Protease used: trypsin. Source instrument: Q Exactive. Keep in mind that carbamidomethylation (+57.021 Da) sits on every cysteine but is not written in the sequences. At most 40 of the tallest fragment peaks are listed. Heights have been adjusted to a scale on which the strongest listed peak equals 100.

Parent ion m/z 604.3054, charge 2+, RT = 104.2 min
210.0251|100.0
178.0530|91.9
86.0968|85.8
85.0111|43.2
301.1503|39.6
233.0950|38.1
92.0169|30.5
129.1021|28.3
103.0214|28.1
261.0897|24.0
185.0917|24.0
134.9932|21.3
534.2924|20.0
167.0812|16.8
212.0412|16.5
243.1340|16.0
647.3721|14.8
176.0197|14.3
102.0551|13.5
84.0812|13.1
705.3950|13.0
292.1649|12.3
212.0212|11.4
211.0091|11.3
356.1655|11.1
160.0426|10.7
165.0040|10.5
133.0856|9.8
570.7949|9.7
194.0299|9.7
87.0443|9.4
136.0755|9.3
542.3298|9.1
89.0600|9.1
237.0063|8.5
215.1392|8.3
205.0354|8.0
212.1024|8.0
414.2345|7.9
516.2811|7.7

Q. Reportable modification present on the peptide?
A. No, there is none to report.

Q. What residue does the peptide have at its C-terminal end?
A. A, that is, alanine.

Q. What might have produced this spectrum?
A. EMLEYKLPNA
Estimated probability: 99%
Could also be: none found

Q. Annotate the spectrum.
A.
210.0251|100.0 none
178.0530|91.9 none
86.0968|85.8 Imm-L/I
85.0111|43.2 none
301.1503|39.6 y3
233.0950|38.1 a2
92.0169|30.5 none
129.1021|28.3 none
103.0214|28.1 none
261.0897|24.0 b2
185.0917|24.0 none
134.9932|21.3 none
534.2924|20.0 int(LEYK)
167.0812|16.8 none
212.0412|16.5 none
243.1340|16.0 none
647.3721|14.8 none
176.0197|14.3 none
102.0551|13.5 a1
84.0812|13.1 Imm-K-NH3
705.3950|13.0 y6
292.1649|12.3 none
212.0212|11.4 none
211.0091|11.3 none
356.1655|11.1 b3-H2O
160.0426|10.7 none
165.0040|10.5 none
133.0856|9.8 none
570.7949|9.7 none
194.0299|9.7 none
87.0443|9.4 none
136.0755|9.3 Imm-Y
542.3298|9.1 y5
89.0600|9.1 none
237.0063|8.5 none
215.1392|8.3 none
205.0354|8.0 none
212.1024|8.0 none
414.2345|7.9 y4
516.2811|7.7 none